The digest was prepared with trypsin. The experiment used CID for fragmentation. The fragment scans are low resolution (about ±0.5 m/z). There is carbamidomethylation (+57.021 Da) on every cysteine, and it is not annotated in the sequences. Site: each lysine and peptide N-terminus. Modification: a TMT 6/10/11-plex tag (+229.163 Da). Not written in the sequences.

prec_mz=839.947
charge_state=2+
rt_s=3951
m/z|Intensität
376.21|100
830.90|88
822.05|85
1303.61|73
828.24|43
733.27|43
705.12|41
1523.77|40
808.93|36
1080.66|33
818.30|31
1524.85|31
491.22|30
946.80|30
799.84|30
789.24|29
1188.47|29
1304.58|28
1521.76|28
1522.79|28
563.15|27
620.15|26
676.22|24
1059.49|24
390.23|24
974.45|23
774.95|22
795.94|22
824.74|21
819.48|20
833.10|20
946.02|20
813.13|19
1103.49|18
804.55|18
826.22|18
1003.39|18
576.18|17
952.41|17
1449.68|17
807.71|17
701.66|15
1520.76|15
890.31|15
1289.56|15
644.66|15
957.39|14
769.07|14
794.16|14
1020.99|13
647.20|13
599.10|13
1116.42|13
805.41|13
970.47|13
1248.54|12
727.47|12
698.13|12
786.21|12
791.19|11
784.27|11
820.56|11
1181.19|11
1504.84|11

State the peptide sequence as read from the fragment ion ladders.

A neutral mass of 1677.879 Da follows from the precursor at m/z 839.947 with charge 2+.

y series read C-terminus first; origin at water plus a proton (19.018):
y1 376.21: +357.19 = K(+229.16)
y2 491.22: +115.01 = D
y3 620.15: +128.93 = E
y4 733.27: +113.12 = L/I
y6 974.45: +241.18 = possibly L/I + Q
y7 1103.49: +129.04 = E
y8 1289.56: +186.07 = W
MH+ minus the last y ion: 389.33 = C(+57.02) with the terminal +229.16

Start at 1.007 (a proton) and follow the b series from the N-terminus:
b1 390.23: +389.22 = C(+57.02) with the terminal +229.16
b2 576.18: +185.95 = W
b3 705.12: +128.94 = E
b? 1059.49: +354.37 = an unresolved gap
b? 1188.47: +128.98 = E
b? 1303.61: +115.14 = D
Step from the final b ion to the whole peptide (MH+ - H2O): 357.27 = K(+229.16)

Combined: CWE[241.18 Da]LEDK. These steps give only the mass of each gap. Read L as L or I.

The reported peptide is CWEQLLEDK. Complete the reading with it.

241.18: QL, 241.143 by calculation
Calculated mass 1677.880 Da; observed 1677.879 Da.

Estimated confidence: 0.99
Annotation: y1 at 376.21 | y2 at 491.22 | y3 at 620.15 | y4 at 733.27 | y6 at 974.45 | y7 at 1103.49 | y8 at 1289.56 | b1 at 390.23 | b2 at 576.18 | b3 at 705.12 | b6 at 1059.49 | b7 at 1188.47 | b8 at 1303.61 | y6-NH3 at 957.39 | precursor-H2O++ at 830.90 | b8 isotope at 1304.58